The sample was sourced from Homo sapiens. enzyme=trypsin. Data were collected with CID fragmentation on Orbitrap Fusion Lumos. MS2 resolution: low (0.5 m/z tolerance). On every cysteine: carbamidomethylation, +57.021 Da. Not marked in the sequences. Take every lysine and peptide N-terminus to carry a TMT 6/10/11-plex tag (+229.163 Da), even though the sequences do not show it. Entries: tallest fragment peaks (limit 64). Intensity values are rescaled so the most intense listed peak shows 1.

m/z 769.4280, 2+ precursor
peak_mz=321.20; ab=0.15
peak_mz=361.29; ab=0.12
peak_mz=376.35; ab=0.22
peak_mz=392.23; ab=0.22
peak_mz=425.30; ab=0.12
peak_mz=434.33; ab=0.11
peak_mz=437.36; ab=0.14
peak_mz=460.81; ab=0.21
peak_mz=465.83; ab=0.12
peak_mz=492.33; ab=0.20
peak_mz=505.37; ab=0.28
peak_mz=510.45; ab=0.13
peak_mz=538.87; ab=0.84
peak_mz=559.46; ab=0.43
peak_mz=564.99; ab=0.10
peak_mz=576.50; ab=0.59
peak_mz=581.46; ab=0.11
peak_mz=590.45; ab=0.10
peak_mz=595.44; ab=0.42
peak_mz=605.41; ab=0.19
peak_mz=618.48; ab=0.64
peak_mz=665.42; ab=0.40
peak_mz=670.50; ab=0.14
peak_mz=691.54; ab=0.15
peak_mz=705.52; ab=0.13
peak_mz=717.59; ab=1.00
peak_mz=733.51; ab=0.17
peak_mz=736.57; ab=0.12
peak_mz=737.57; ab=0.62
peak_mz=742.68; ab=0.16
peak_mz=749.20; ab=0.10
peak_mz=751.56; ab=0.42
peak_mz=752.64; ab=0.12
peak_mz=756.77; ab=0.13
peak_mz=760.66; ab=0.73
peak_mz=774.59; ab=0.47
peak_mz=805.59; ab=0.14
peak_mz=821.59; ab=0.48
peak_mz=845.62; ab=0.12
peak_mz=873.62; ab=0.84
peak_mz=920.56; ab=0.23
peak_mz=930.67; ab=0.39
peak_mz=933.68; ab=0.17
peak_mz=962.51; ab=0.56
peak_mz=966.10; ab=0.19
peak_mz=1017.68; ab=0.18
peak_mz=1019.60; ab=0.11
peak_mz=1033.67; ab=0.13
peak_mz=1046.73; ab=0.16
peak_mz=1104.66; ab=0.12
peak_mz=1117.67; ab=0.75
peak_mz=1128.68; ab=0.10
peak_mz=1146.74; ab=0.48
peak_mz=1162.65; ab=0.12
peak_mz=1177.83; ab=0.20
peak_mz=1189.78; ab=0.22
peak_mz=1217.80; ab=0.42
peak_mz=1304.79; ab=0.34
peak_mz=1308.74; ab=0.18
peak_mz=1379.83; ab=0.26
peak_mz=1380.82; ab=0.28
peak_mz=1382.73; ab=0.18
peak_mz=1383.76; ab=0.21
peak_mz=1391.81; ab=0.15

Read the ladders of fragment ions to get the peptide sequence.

Precursor m/z 769.4280, charge 2+, neutral mass 1536.841 Da.

For the y series, read from the C-terminus and start from water plus a proton (19.018):
y1 376.35: +357.33 = K(+229.16)
y3 576.50: +200.15 = a gap that may be A + E, or L/I + S, or T + V (this step gives no order)
y4 691.54: +115.04 = D
y5 805.59: +114.05 = N
y6 933.68: +128.09 = Q
y7 1046.73: +113.05 = L/I
y8 1177.83: +131.10 = M
Subtract the last y ion from the whole peptide (MH+): 360.02 = M with the terminal +229.16

b-ion series, N-terminus onward, starting at 1.007 (a proton):
b1 361.29: +360.28 = M with the terminal +229.16
b2 492.33: +131.04 = M
b3 605.41: +113.08 = L/I
b4 733.51: +128.10 = Q
b6 962.51: +229.00 = a gap that may be D + N, or Q + T (this step gives no order)
b8 1162.65: +200.14 = a gap that may be A + E, or L/I + S, or T + V (this step gives no order)
MH+ - H2O - last b ion: 357.19 = K(+229.16)

What the steps support is MMLQND[200.14]K; they leave the rest open. Mass does not tell L from I, so L stands for either.

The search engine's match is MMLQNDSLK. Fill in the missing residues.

SL accounts for the 200.14 gap (calc. 200.116).
Total: 1536.841 Da calculated, 1536.841 Da from the precursor.

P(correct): 0.99
Fragment annotation: b1 361.29, y1 376.35, b2 492.33, y3 576.50, b3 605.41, y4 691.54, b4 733.51, precursor-H2O 2+ 760.66, y5 805.59, y6 933.68, b6 962.51, y7 1046.73, b8 1162.65, y8 1177.83